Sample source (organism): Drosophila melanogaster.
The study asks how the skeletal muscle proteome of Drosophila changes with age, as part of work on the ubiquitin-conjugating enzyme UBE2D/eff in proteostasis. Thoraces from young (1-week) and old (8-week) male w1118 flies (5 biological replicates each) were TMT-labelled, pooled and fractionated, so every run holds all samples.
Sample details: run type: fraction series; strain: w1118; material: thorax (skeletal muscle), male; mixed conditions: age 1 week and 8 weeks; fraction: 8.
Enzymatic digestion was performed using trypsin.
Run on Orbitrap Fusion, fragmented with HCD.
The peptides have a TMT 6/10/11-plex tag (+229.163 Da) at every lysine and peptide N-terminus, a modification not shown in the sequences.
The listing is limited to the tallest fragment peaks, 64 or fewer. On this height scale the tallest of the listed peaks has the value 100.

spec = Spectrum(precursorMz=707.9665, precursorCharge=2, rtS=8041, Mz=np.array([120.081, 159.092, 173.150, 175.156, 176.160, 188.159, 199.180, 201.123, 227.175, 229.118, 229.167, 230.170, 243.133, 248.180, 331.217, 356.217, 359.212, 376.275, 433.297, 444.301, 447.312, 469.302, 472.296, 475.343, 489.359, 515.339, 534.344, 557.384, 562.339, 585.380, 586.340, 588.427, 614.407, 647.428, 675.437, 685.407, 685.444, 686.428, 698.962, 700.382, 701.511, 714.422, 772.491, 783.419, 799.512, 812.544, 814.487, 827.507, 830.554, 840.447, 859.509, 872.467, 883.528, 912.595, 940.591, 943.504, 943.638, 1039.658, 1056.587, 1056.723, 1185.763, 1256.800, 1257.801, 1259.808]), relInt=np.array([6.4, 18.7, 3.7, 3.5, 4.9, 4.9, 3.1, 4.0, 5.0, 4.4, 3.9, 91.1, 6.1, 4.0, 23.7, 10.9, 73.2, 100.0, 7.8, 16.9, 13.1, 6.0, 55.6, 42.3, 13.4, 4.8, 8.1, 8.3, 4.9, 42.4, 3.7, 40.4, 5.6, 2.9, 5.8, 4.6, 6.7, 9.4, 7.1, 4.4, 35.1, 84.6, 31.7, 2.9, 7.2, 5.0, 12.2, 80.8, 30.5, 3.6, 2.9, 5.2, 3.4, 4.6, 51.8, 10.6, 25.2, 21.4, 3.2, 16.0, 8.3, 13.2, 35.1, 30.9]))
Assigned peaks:
| m/z | ion |
|---|---|
| 376.275 | y1 |
| 475.343 | y2 |
| 588.427 | y3 |
| 701.511 | y4 |
| 830.554 | y5 |
| 943.638 | y6 |
| 1056.723 | y7 |
| 359.212 | b1 |
| 472.296 | b2 |
| 585.380 | b3 |
| 714.422 | b4 |
| 827.507 | b5 |
| 940.591 | b6 |
| 1039.658 | b7 |
| 812.544 | y5-H2O |
| 331.217 | a1 |
| 444.301 | a2 |
| 557.384 | a3 |
| 686.428 | a4 |
| 799.512 | a5 |
| 912.595 | a6 |
| 698.962 | precursor-H2O²⁺ |
| 199.180 | internal LL-CO |
| 227.175 | internal LL |
| 243.133 | internal LE |
| 356.217 | internal LLE |
| 469.302 | internal LLEL |
| 230.170 | whole tag |
Candidates:
1. ELLELLVK, confident
Explained intensity: 75%
Bond coverage: 7 of 7
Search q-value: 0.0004
From protein: Integrator complex subunit 4 (IntS4, Q9W3E1)
Taxon: Drosophila melanogaster
Measured neutral mass: 1413.918 Da